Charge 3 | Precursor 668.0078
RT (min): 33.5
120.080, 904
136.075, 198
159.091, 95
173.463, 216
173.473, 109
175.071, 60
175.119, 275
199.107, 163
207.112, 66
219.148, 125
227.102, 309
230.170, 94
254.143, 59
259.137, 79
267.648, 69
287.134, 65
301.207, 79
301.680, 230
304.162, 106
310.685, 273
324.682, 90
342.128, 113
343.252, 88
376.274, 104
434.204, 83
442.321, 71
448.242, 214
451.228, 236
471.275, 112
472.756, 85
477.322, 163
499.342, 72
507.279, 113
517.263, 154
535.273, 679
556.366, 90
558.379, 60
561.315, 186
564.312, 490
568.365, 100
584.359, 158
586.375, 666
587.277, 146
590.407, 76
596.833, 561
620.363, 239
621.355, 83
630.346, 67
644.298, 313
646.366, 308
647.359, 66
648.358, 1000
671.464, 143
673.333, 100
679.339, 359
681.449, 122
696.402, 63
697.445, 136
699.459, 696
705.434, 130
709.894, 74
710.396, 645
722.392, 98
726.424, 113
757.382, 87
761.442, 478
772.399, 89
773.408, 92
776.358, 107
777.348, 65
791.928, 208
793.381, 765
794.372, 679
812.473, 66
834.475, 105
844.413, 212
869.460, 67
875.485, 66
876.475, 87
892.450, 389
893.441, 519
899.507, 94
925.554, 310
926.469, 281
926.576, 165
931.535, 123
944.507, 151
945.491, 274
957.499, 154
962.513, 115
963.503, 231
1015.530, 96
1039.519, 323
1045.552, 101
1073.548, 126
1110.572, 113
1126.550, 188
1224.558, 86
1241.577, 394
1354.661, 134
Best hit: [TMT6plex]-AM[Oxidation]SILN[Deamidated]SFVNDIFER
ID confidence: confident
PTMs: a TMT 6/10/11-plex tag on the N-terminus, oxidation on M2 and deamidation on N6 | Calculated monoisotopic mass: 2001.0080 Da | Cleavages seen: 14 of 14 | Protein match: Histone H2B (CTHT_0048210, G0SAY2) | Residues: 72-86 | Taxon: Chaetomium thermophilum | Observed mass: 2001.002 Da
Ion assignments: imm. F at 120.080; y1 at 175.119; intact tag at 230.170; y2-NH3 at 287.134; b1 at 301.207; y2 at 304.162; y3-NH3 at 434.204; b2 at 448.242; y3 at 451.228; b3-CH4SO at 471.275; a3 at 507.279; b3-H2O at 517.263; b3 at 535.273; y4 at 564.312; b4-CH4SO at 584.359; a4 at 620.363; b4-H2O at 630.346; b4 at 648.358; y5 at 679.339; b5-CH4SO at 697.445; b5 at 761.442; y6-NH3 at 776.358; y6 at 793.381; b6-CH4SO at 812.473; b6 at 876.475; y7 at 892.450; b7-CH4SO at 899.507; b7-H2O at 945.491; b7 at 963.503; y8 at 1039.519; b8 at 1110.572; y9 at 1126.550; y10-NH3 at 1224.558; y10 at 1241.577; y11 at 1354.661

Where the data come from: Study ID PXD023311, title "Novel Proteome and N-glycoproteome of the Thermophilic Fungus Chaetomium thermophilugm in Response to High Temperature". Sample organism: Thermochaetoides thermophila. The sample: strain: CGMCC 3.17990; material: mycelium; medium: CCM medium; time: 3 days growth; temperature: 30, 50 and 55 °C mixed in one TMT set; fraction: 2. Protein cleavage by trypsin. Measured on Q Exactive Plus (HCD).